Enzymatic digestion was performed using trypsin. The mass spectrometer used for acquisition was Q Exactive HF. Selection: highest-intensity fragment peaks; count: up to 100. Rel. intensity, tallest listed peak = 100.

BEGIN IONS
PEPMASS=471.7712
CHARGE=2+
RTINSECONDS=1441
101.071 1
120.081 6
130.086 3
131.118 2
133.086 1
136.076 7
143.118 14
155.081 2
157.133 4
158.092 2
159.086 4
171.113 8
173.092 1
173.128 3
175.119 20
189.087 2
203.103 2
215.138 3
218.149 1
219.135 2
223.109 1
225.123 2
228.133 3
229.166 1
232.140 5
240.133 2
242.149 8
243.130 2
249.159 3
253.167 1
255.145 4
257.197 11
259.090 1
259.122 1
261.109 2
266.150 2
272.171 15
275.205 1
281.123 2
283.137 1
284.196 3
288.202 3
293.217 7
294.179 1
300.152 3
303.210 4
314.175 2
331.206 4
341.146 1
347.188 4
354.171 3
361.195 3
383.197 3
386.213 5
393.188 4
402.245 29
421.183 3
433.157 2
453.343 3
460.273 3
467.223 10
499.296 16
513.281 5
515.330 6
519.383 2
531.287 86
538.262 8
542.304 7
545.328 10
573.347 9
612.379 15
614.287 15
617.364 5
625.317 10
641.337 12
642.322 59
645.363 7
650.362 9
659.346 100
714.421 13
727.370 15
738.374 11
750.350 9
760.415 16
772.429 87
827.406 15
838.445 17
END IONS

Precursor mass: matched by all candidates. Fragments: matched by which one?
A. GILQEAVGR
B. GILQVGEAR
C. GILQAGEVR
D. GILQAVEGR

A, sequence GILQEAVGR. The b and y ion matches total 10 for A, 7 for B, 7 for C and 8 for D.

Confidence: 0.99
Annotation: {"101.071": "imm Q", "143.118": "a2", "158.092": "y1-NH3", "171.113": "b2", "175.119": "y1", "228.133": "int. AVG", "232.140": "y2", "242.149": "int. LQ", "266.150": "y5(2+)", "284.196": "b3", "300.152": "int. EAV", "331.206": "y3", "402.245": "y4", "513.281": "y5-H2O", "531.287": "y5", "641.337": "y6-H2O", "642.322": "y6-NH3", "659.346": "y6", "772.429": "y7"}